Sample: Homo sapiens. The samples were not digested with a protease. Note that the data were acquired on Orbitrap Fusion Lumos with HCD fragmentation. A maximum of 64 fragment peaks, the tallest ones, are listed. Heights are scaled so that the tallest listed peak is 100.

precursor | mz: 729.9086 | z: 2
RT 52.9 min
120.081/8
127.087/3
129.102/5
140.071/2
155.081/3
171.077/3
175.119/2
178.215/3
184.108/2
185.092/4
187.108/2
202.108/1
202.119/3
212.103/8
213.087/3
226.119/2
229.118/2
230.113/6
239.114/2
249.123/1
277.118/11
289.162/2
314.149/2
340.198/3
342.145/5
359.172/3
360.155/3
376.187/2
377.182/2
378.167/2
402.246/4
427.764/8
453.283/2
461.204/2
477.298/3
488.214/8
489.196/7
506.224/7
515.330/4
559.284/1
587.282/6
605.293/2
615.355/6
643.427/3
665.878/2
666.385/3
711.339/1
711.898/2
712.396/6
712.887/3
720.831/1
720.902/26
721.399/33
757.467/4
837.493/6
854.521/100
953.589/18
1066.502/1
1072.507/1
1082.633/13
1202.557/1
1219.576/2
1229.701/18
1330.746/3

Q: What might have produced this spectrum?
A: QTFEVPNKIINR
Assignment confidence: 0.99

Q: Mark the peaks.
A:
854.521	y7
721.399	p-NH3^2+
720.902	p-H2O^2+
953.589	y8
1229.701	y10
1082.633	y9
277.118	int FE
120.081	imm. F
488.214	b4-H2O
212.103	b2-H2O
427.764	y7^2+
506.224	b4
489.196	b4-NH3
587.282	b5-H2O
230.113	b2
615.355	y10^2+
837.493	y7-NH3
757.467	y6
402.246	y3
515.330	y4
360.155	b3-NH3
340.198	int PNK
359.172	b3-H2O
477.298	y8^2+
202.119	a2
213.087	b2-NH3
643.427	y5
1330.746	y11
378.167	int TFE
229.118	int EV
377.182	b3
605.293	b5
289.162	y2
665.878	y11^2+
175.119	y1
453.283	int PNKI
376.187	int FEV
249.123	int TF

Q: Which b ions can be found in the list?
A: b2, b3, b4 and b5.

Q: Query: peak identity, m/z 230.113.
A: The peak at m/z 230.113 comes from b2, that is, the first 2 residues (QT), charge 1+.